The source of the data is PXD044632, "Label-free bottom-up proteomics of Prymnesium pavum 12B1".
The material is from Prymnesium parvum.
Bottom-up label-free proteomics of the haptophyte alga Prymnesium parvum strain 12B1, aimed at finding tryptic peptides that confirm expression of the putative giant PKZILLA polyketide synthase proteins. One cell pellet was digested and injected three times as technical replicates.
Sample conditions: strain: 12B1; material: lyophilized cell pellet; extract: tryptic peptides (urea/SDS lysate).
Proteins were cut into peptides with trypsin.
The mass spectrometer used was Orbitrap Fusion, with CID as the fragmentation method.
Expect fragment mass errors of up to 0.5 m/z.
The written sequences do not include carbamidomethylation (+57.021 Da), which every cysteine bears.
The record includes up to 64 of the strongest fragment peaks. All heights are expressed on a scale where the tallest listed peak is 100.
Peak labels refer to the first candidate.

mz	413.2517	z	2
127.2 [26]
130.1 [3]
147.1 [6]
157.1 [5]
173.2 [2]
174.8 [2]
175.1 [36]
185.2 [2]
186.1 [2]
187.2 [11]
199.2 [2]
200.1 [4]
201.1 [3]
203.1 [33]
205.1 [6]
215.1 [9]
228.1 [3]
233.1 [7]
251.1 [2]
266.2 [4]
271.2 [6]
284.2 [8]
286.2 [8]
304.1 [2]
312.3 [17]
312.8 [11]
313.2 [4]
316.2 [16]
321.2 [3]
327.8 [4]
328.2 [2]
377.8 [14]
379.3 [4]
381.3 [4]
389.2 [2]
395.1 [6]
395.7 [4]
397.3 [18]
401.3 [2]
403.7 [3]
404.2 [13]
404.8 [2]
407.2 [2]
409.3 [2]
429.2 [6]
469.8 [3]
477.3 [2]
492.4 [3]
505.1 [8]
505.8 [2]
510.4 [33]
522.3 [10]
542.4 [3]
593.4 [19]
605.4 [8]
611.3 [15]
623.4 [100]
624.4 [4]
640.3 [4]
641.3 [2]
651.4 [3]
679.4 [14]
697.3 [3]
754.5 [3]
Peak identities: 147.1 [y(1)] | 284.2 [y(2)] | 397.3 [y(3)] | 510.4 [y(4)] | 623.4 [y(5)] | 312.3 [y(5)(2+)] | 754.5 [y(6)] | 377.8 [y(6)(2+)] | 203.1 [b(2)] | 316.2 [b(3)] | 429.2 [b(4)] | 542.4 [b(5)] | 679.4 [b(6)] | 130.1 [y(1)-NH3] | 266.2 [y(2)-H2O] | 379.3 [y(3)-H2O] | 492.4 [y(4)-H2O] | 605.4 [y(5)-H2O] | 175.1 [a(2)] | 401.3 [a(4)] | 651.4 [a(6)] | 404.2 [prec-H2O(2+)] | 624.4 [y(5) 13C]
Proposed peptide: AMLLLHK 99%
PTMs: none; Theoretical neutral mass: 824.4942 Da; Mass error: -6.5 ppm; Taxon: Prymnesium parvum; Measured neutral mass: 824.489 Da; Order not shown by the fragments: none